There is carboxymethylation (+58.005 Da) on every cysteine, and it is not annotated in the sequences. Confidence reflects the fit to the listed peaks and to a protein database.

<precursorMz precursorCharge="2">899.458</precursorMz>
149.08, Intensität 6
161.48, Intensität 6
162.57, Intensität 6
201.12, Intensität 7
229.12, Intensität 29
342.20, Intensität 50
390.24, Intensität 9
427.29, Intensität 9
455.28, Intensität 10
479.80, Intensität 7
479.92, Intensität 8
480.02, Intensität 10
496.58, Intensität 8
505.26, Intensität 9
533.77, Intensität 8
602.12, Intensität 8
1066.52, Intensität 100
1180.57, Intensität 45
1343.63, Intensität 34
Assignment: VELLYNPAFCSLATAK
Probability correct: 90%
Intensity explained: 81%
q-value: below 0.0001
Measured neutral mass: 1796.901 Da
Fragment assignments: [(201.12, "a2"), (229.12, "b2"), (342.20, "b3"), (390.24, "y4"), (427.29, "a4"), (455.28, "b4"), (533.77, "y10²⁺"), (1066.52, "y10"), (1180.57, "y11"), (1343.63, "y12")]

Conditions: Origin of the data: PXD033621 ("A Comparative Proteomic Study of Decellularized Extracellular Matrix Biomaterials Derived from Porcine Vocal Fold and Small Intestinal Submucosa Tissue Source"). In terms of species, the sample is from Sus scrofa. Recorded for this sample: material: vocal fold; treatment: native (not decellularized). The digest was prepared with trypsin. What were the spectra measured on? Orbitrap Fusion.